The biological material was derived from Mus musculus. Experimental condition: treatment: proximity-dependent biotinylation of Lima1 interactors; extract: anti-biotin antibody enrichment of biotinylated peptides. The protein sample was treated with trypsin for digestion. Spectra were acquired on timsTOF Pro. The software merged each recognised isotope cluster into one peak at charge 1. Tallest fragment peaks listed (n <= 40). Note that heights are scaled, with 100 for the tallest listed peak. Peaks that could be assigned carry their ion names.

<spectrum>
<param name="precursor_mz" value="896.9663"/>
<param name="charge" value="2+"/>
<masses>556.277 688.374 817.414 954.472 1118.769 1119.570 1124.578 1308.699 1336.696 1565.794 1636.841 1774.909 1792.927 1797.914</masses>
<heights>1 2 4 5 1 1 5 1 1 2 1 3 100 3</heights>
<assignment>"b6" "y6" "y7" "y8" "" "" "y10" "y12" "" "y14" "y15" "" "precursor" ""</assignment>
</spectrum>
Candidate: VGAQEALGLHESLQGQR (0.99)
Modified residues: none
Monoisotopic mass: 1791.9228 Da
Precursor mass error: -2.6 ppm
Explained intensity: 93%
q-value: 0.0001
Species: Mus musculus
Order not fixed by the main ion series: V1-G2, Q4-E5, G8-L9, S12-R17